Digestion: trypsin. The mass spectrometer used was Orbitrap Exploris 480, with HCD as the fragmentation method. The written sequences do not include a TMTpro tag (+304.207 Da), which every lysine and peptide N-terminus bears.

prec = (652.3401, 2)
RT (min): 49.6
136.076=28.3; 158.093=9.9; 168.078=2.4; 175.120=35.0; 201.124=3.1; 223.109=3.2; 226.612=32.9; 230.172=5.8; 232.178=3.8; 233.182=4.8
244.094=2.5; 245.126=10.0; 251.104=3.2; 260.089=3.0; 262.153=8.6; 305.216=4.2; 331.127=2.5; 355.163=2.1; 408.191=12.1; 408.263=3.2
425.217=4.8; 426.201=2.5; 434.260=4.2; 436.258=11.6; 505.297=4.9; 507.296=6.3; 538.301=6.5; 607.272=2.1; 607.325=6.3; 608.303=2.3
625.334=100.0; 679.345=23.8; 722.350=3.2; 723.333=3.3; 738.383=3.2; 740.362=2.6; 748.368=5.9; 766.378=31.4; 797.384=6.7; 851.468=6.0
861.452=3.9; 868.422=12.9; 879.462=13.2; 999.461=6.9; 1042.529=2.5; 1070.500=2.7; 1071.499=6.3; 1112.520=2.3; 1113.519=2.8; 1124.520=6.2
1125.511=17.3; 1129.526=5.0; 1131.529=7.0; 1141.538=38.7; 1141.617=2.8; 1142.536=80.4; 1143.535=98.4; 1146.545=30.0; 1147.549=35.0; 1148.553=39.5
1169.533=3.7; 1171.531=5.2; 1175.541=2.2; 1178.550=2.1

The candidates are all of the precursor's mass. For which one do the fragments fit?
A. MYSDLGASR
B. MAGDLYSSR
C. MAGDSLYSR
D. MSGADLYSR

Answer: C

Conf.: 0.99
Marked peaks: {"Imm-Y": 136.076, "y1-NH3": 158.093, "y1": 175.120, "int. SL": 201.124, "int. YS-CO": 223.109, "int. AGD": 244.094, "y2-NH3": 245.126, "int. YS": 251.104, "int. GDS": 260.089, "y2": 262.153, "intact tag": 305.216, "int. AGDS": 331.127, "y3-NH3": 408.191, "a1": 408.263, "y3": 425.217, "y8-NH3^2": 426.201, "b1": 436.258, "b2": 507.296, "y4": 538.301, "y5-H2O": 607.325, "y5-NH3": 608.303, "y5": 625.334, "b4": 679.345, "y6-H2O": 722.350, "y6-NH3": 723.333, "a5": 738.383, "y6": 740.362, "b5-H2O": 748.368, "b5": 766.378, "y7": 797.384, "a6": 851.468, "b6-H2O": 861.452, "y8": 868.422, "b6": 879.462, "b7": 1042.529}